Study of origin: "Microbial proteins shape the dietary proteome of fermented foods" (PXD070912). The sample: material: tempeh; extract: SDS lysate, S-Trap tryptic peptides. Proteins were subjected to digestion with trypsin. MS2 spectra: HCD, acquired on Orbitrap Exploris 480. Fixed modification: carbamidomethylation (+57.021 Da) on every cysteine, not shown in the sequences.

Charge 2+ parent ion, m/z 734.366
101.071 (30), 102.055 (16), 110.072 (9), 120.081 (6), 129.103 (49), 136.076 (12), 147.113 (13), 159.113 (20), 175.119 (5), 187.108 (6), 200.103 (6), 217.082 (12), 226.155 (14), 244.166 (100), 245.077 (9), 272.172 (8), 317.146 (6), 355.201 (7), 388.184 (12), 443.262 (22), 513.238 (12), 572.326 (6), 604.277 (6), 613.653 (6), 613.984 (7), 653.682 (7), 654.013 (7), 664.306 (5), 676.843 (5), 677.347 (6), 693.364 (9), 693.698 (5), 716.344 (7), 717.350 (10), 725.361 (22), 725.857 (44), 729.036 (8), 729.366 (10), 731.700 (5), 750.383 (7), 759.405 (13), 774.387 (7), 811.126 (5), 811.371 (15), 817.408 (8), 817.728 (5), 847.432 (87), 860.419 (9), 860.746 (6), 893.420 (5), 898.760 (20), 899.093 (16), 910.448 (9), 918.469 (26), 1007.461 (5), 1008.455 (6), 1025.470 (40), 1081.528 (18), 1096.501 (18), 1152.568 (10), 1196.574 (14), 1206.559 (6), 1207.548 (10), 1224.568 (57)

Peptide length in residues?
Residue count: 12.

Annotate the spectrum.
244.166 y2; 1224.568 b10; 129.103 y1-H2O; 725.857 parent-NH3^2+; 1025.470 b8; 101.071 a1; 443.262 y4; 725.361 parent-H2O^2+; 1096.501 b9; 102.055 imm(E); 811.371 b6; 226.155 y2-H2O; 1196.574 a10; 147.113 y1; 136.076 imm(Y); 217.082 internal ES; 513.238 b8^2+; 1207.548 b10-NH3; 910.448 b7; 355.201 y3-NH3; 1206.559 b10-H2O; 604.277 b10-NH3^2+; 120.081 imm(F); 200.103 internal AQ; 1007.461 b8-H2O; 664.306 b5; 893.420 b7-NH3

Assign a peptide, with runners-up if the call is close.
QRESYFVDAQPK (firm)

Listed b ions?
b5, b6, b7, b8, b9 and b10.

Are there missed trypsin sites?
1, after R2.

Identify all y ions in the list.
y1, y2 and y4.

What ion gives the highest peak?
m/z 244.166 is labelled y2, which refers to the last 2 residues (PK), charge 1+.